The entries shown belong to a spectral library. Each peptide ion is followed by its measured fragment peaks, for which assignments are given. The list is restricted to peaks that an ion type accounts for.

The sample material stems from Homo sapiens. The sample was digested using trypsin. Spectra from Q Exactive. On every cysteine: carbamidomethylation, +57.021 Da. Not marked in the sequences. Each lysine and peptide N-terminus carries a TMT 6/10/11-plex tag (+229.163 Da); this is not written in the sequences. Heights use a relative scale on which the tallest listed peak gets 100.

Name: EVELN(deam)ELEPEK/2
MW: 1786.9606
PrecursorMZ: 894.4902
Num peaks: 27
217.081 3 int(N(deam)E-CO)
227.102 5 int(EP)
229.118 4 int(VE)
230.170 100 tag ion
245.076 5 int(N(deam)E)
331.217 34 a1
358.161 4 int(ELN(deam))
359.212 71 b1
376.275 39 y1
430.286 16 a2
458.280 30 b2
505.317 6 y2
559.327 16 a3
587.323 59 b3
602.370 73 y3
672.413 5 a4
700.407 17 b4
713.403 6 y4-H2O
731.411 8 y4
815.433 38 b5
844.497 4 y5
944.475 15 b6
955.526 4 y6-H2O
973.542 8 y6
1088.564 5 y7
1186.601 5 b8
1187.603 7 b8 iso1
Estimated probability: 99%

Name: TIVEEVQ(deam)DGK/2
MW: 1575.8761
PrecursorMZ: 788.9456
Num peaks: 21
230.170 100 tag ion
303.222 19 a1
331.217 40 b1
376.275 28 y1
416.306 15 a2
433.296 66 y2
444.301 37 b2
515.375 7 a3
543.369 21 b3
548.324 10 y3
672.411 33 b4
677.365 9 y4
773.456 6 a5
776.431 16 y5
801.454 28 b5
900.521 10 b6
905.477 8 y6
1029.571 5 b7
1034.518 11 y7
1133.584 11 y8
1144.595 11 b8
Estimated probability: 99%

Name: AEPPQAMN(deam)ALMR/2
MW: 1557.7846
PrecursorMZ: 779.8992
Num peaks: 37
112.086 4 R-NH3 immonium
157.133 5 int(AL-CO)
158.092 10 y1-NH3
175.118 31 y1
185.128 3 int(AL)
226.118 10 int(PQ)
227.102 2 int(EP)
230.169 62 tag ion
273.211 24 a1
289.132 16 y2-NH3
297.155 6 int(PQA)
300.154 3 int(N(deam)AL)
301.206 34 b1
306.159 2 y2
323.171 8 int(PPQ)
394.207 9 int(PPQA)
402.216 6 y3-NH3
402.254 31 a2
419.243 3 y3
430.249 45 b2
473.254 4 y4-NH3
490.279 100 y4
525.248 6 int(PPQAM)
527.302 14 b3
543.222 3 int(PQAMN(deam))
588.279 7 y5-NH3
605.306 20 y5
640.274 14 int(PPQAMN(deam))
736.345 3 y6
752.411 8 b5
807.382 6 y7
823.446 7 b6
1032.490 6 y9
1069.516 4 b8
1112.523 2 y10-NH3
1129.547 20 y10
1140.554 3 b9
Estimated probability: 99%